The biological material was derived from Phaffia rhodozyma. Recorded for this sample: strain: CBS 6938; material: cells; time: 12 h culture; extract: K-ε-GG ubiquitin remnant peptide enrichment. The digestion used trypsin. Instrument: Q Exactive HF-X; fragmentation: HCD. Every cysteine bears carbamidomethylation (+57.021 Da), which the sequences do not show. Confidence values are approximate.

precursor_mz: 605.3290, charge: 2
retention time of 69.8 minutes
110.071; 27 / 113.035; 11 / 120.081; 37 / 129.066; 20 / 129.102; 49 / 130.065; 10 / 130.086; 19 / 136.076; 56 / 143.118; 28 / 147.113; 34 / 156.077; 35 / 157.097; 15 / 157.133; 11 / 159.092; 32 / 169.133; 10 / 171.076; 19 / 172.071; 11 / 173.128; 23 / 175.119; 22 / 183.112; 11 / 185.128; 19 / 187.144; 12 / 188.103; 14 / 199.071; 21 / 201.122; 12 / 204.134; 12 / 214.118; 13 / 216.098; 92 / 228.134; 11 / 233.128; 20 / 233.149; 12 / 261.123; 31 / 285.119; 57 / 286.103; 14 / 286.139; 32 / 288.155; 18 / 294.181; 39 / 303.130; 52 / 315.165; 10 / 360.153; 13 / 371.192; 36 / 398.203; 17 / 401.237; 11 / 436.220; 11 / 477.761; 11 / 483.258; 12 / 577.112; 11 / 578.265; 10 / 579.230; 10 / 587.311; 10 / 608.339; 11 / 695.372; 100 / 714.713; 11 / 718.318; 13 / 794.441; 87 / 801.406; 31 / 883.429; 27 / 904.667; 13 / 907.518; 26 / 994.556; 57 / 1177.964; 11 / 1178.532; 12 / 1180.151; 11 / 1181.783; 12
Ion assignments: 147.11 (y1), 294.18 (y2), 608.34 (y5), 695.37 (y6), 794.44 (y7), 907.52 (y8), 994.56 (y9), 216.10 (b2), 303.13 (b3), 129.10 (y1-H2O), 130.09 (y1-NH3), 199.07 (b2-NH3), 285.12 (b3-H2O), 286.10 (b3-NH3), 398.20 (b4-H2O), 188.10 (a2), 173.13 (SL-CO internal), 183.11 (SL-H2O internal), 201.12 (SL internal), 315.17 (NSL internal), 120.08 (Imm-F)
Sequence: TNSLVSNSIFK
Confidence in the match: confident
Runners-up: none
Mods: none | Chemical formula: C53H88N14O18 | Theoretical neutral mass: 1208.6401 Da | Precursor error: +2.8 ppm | Intensity explained: 51% | Backbone bonds with an ion: 7 of 10 | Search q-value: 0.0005 | Protein: Pleckstrin homology-like domain (A0A0F7SP34) | Protein positions: 58-68 | Taxon: Phaffia rhodozyma | Observed mass: 1208.643 Da | Stretches of unproven order: T1-N2, N7-I9